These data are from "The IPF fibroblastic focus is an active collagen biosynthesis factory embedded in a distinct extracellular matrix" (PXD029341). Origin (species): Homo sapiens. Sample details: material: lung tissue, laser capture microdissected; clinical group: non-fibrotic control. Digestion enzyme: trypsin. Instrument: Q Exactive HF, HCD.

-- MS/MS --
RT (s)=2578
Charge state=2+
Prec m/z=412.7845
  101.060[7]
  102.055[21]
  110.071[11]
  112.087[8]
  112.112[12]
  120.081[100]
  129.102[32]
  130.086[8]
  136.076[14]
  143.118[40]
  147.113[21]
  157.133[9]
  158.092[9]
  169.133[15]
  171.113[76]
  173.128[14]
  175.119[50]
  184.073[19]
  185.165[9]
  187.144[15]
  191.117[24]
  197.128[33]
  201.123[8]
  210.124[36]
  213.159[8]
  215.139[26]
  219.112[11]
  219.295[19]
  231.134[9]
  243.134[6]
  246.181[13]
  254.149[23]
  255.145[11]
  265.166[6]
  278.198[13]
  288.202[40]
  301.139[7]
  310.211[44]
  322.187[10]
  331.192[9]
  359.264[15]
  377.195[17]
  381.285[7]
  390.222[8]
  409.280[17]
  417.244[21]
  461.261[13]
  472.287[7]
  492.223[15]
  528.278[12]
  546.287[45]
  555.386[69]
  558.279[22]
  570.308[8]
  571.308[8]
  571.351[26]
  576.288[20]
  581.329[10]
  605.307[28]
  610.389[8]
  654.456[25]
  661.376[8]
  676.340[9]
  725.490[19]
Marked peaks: 147.113 is y1; 246.181 is y2; 359.264 is y3; 555.386 is y5; 278.198 is y5 2+; 654.456 is y6; 725.490 is y7; 171.113 is b2; 129.102 is y1-H2O; 130.086 is y1-NH3; 143.118 is a2; 310.211 is internal-PVL; 409.280 is internal-VPVL
Assignment: VAVPVLVK [confident]
Mods: none
Precursor mass error: +1.6 ppm
Backbone bonds with an ion: 6 of 7
Neutral mass: 823.554 Da
Order taken from the database: P4-V5